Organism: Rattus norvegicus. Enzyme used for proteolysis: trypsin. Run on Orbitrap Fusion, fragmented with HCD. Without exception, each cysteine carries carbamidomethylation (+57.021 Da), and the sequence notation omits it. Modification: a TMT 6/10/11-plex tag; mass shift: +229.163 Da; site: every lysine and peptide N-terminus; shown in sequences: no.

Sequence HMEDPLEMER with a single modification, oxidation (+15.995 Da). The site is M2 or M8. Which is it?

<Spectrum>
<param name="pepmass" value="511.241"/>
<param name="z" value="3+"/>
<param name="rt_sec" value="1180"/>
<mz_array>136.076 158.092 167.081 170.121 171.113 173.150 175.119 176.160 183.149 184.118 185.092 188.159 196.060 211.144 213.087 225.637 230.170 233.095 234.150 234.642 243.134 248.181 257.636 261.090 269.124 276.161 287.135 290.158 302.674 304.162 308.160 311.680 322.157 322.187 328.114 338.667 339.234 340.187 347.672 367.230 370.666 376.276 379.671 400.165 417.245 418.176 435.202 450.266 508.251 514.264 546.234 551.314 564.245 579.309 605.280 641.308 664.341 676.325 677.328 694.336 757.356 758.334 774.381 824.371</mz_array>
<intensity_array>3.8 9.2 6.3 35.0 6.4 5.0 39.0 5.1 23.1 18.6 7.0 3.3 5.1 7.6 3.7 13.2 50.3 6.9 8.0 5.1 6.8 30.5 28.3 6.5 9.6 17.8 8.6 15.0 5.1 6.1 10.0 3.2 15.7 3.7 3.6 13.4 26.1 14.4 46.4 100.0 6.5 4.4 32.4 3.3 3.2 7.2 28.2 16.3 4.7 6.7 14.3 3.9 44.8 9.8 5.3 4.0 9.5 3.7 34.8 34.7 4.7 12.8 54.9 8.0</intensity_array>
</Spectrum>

A modification at M2 accounts for y4 at 564.245, y5 at 677.328 and y6 at 774.381, whereas one at M8 does not. Result: site M2, HM(+15.99)EDPLEMER.

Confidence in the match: almost certain
Peak annotations: y1 +R = 175.119, y2 +E = 304.162, y3 +M = 435.202, y4 +E = 564.245, y5 +L = 677.328, y6 +P = 774.381, b1 +H = 367.230, b1(2+) = 184.118, b2 +M(+15.99) = 514.264, b2(2+) = 257.636, b3(2+) +E = 322.157, b4 +D = 758.334, b4(2+) = 379.671, y1-17 = 158.092, y2-17 = 287.135, y3-17 = 418.176, y4-18 = 546.234, y6-17 = 757.356, b2-64 = 450.266, b3-64 = 579.309, b4-64 = 694.336, b4-18(2+) = 370.666, a1 = 339.234, internal PL-28 = 183.149, internal DP-28 = 185.092, internal PL = 211.144, internal DP = 213.087, internal EM-28 = 233.095, internal LE = 243.134, internal EM = 261.090, internal PLE = 340.187, whole tag = 230.170